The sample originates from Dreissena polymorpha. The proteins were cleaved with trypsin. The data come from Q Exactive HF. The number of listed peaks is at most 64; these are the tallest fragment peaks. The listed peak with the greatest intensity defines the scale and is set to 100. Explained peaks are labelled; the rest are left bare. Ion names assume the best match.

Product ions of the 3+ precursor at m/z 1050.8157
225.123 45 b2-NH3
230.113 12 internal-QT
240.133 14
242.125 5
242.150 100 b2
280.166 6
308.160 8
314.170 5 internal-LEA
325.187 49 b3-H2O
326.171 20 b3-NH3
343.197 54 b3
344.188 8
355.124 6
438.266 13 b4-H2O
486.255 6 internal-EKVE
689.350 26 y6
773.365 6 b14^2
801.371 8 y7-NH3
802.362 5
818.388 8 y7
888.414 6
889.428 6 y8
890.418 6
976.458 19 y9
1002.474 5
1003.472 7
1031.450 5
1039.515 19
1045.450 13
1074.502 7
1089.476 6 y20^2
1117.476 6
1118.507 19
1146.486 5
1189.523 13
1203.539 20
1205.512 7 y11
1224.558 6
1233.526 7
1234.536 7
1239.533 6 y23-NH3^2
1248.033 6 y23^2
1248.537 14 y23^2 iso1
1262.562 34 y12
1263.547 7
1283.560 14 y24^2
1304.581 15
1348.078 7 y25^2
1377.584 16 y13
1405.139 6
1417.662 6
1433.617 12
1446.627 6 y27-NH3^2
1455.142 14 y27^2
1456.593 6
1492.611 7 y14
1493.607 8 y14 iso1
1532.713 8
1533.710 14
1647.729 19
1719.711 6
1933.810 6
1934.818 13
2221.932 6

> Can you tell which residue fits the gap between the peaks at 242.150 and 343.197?
The distance between the peaks is 101.047, which fits the residue mass of threonine (T), 101.048.

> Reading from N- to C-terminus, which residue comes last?
Alanine, written A.

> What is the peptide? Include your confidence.
- LQTLEASTENRNSTIDDGNDSAEKVEENA [99%]

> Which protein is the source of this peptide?
Coronin (DPMN_178952, A0A9D4EDQ1), residues 533 to 561.